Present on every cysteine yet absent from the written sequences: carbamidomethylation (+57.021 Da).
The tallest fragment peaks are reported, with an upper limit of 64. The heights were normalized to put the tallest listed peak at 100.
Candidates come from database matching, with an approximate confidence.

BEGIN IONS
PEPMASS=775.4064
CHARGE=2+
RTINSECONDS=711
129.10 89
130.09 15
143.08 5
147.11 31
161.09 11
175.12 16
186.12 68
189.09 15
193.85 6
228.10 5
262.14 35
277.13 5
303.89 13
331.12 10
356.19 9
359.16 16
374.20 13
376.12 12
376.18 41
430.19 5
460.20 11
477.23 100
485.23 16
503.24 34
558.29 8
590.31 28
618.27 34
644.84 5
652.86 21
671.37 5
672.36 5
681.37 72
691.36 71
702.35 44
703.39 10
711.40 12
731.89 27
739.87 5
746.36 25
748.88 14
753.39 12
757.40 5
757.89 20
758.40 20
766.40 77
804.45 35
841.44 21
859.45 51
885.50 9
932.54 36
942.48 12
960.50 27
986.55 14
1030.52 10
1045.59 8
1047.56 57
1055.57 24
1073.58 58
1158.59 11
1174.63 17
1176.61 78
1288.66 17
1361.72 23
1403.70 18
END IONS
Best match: STGKEN[Deamidated]KITITNDK
Estimated probability: 99%
Elemental formula: C64H112N18O26 | Error: -0.8 ppm | Intensity explained: 88% | Cleavages seen: 13 of 13 | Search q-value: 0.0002 | Neutral mass: 1548.798 Da
Ions assigned:
y1-H2O 129.10
y1-NH3 130.09
y1 147.11
a2 161.09
internal-GK 186.12
b2 189.09
b3-H2O 228.10
y2 262.14
internal-TND 331.12
b4-H2O 356.19
y3-NH3 359.16
b4 374.20
y3 376.18
internal-GKEN[Deamidated] 430.19
y4-NH3 460.20
y4 477.23
b5-H2O 485.23
b5 503.24
y5 590.31
b6 618.27
b12++ 644.84
y11++ 652.86
y12-H2O++ 672.36
y12++ 681.37
y6 691.36
b13++ 702.35
y13++ 731.89
b7 746.36
p-H2O++ 766.40
y7 804.45
b8-H2O 841.44
b8 859.45
y8 932.54
b9-H2O 942.48
b9 960.50
a10 1045.59
y9 1047.56
b10-H2O 1055.57
b10 1073.58
y10-H2O 1158.59
b11 1174.63
y10 1176.61
b12 1288.66
y12 1361.72
b13 1403.70

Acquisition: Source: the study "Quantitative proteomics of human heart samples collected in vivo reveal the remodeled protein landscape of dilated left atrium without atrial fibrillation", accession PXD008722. This sample is of Homo sapiens origin. Recorded for this sample: material: right atrium biopsy; clinical group: mitral valve regurgitation; fraction: 11. Protein cleavage by trypsin. Tandem mass spectra were obtained on Q Exactive by means of HCD fragmentation.